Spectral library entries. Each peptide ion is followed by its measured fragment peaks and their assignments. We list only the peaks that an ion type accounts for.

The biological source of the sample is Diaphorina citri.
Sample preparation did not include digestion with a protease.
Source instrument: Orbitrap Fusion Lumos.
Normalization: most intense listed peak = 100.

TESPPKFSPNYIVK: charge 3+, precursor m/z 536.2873
<peaks>
1192.673 = 28 (y10)
967.515 = 18 (y8)
820.458 = 14 (y7)
733.424 = 17 (y6)
688.880 = 11 (y12(2+))
645.365 = 34 (y11(2+))
596.836 = 11 (y10(2+))
375.167 = 12 (internal PNY)
323.207 = 12 (internal PPK)
246.180 = 19 (y2)
231.097 = 53 (b2)
226.153 = 16 (internal PK)
203.102 = 100 (a2)
185.092 = 38 (internal SP)
157.097 = 42 (internal SP-CO)
147.113 = 21 (y1)
136.075 = 28 (imm(Y))
130.086 = 12 (y1-NH3)
129.102 = 65 (y1-H2O)
120.081 = 22 (imm(F))
102.054 = 10 (imm(E))
</peaks>
Confidence: confident, 99%

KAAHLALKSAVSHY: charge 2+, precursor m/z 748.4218
<peaks>
1177.715 = 23 (b12)
1090.685 = 29 (b11)
1088.605 = 30 (y10)
975.531 = 54 (y9)
791.411 = 27 (y7)
739.410 = 46 (p-H2O(2+))
705.443 = 23 (b7)
684.379 = 26 (y13(2+))
663.319 = 23 (y6)
657.885 = 69 (b13(2+))
648.867 = 36 (y12(2+))
613.345 = 22 (y11(2+))
592.355 = 30 (b6)
521.319 = 40 (b5)
408.236 = 48 (b4)
406.170 = 45 (y3)
322.189 = 21 (internal AHL)
319.139 = 74 (y2)
225.098 = 33 (internal SH)
209.104 = 25 (internal AH)
136.075 = 35 (imm(Y))
110.071 = 100 (imm(H))
</peaks>
Confidence: confident, 99%

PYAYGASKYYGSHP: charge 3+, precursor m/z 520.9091
<peaks>
732.338 = 21 (y13(2+))
723.306 = 28 (y6)
650.802 = 28 (y12(2+))
615.290 = 19 (y11(2+))
560.253 = 21 (y5)
397.183 = 12 (y4)
332.158 = 21 (b3)
261.122 = 38 (b2)
233.128 = 68 (a2)
136.075 = 76 (imm(Y))
116.070 = 56 (y1)
110.071 = 100 (imm(H))
</peaks>
Confidence: confident, 99%

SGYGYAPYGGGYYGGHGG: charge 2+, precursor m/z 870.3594
<peaks>
1212.496 = 23 (y13)
1141.467 = 100 (y12)
1044.427 = 15 (y11)
881.353 = 32 (y10)
581.240 = 16 (b6-H2O)
571.243 = 26 (y12(2+))
547.227 = 21 (y6)
510.199 = 7 (b5-H2O)
384.162 = 29 (y5)
365.148 = 19 (b4)
347.133 = 20 (b4-H2O)
308.124 = 10 (b3)
270.120 = 7 (y3)
221.093 = 19 (internal GY)
136.075 = 94 (imm(Y))
110.071 = 33 (imm(H))
</peaks>
Confidence: confident, 99%